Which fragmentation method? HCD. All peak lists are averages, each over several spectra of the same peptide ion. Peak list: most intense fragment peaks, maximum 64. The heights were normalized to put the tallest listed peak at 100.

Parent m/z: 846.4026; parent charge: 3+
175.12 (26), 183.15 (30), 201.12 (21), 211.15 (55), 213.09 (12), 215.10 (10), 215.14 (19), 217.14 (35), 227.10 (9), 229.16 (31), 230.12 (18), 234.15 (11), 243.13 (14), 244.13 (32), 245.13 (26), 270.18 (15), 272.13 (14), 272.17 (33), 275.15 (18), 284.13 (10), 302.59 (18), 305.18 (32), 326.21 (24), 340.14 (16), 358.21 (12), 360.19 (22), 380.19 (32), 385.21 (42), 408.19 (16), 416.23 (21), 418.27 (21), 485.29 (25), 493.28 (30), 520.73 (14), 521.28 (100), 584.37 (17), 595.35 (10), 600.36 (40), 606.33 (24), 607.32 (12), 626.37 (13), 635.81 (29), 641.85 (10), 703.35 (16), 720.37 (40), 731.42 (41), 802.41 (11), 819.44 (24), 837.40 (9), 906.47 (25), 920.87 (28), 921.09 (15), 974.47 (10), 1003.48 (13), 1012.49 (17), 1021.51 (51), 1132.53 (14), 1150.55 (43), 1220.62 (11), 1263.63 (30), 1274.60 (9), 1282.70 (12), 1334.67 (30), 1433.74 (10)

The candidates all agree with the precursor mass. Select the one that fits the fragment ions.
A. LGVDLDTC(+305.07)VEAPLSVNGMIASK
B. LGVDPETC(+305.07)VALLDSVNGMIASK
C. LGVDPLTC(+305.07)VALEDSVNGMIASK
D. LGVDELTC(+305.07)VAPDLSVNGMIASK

Which one? C, LGVDPLTC(+305.07)VALEDSVNGMIASK. Matching the b and y ions to the spectrum gives 10 for A, 11 for B, 17 for C and 11 for D.

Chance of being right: 99%
Peak labels: y4-NH3(2+) at 201.12; y2 at 234.15; b3 at 270.18; internal GVD at 272.13; y5(2+) at 275.15; y3 at 305.18; b4 at 385.21; y4 at 418.27; b6 at 595.35; y6 at 606.33; y7-NH3 at 703.35; y7 at 720.37; y8-NH3 at 802.41; y8 at 819.44; y9 at 906.47; y10-H2O at 1003.48; y10 at 1021.51; y11-H2O at 1132.53; y11 at 1150.55; y12 at 1263.63; b10 at 1274.60; y13 at 1334.67; y14 at 1433.74